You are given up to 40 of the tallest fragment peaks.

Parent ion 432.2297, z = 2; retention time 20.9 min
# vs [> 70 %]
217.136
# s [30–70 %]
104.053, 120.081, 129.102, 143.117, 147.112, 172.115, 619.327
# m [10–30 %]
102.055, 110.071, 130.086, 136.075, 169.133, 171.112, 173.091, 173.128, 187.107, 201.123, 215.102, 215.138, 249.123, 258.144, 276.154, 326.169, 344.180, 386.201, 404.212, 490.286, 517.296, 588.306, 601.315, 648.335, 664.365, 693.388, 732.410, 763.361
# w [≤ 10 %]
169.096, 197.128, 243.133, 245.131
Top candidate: MIETIEK
Match confidence: 99%
Mods: none | Formula: C37H66N8O13S | Calculated monoisotopic mass: 862.4470 Da | Precursor error: -2.5 ppm | Matched intensity: 57% | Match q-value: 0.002 | Source protein: ATP synthase F1 subunit epsilon (LOC116298165, A0A6P8I3I4) | Peptide ends: one end was not made by the enzyme | Order taken from the database: T4-I5
Ions assigned: 102.055 imm E, 104.053 imm M, 129.102 y1-18, 130.086 y1-17, 147.112 y1, 197.128 int. TI-18, 215.138 int. TI, 217.136 a2, 243.133 int. IE, 245.131 b2, 258.144 y2-18, 276.154 y2, 326.169 int. IET-18, 344.180 int. IET, 490.286 y4, 588.306 b5, 601.315 y5-18, 619.327 y5, 732.410 y6

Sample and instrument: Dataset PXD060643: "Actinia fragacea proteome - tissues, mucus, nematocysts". Source species: Actinia fragacea. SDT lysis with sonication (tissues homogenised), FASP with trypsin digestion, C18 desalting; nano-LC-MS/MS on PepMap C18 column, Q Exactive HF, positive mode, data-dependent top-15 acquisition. Sample conditions: extract: SDT buffer protein extract, trypsin digest. The protein sample was treated with trypsin for digestion. For these measurements the instrument was Q Exactive HF and fragmentation was done by HCD.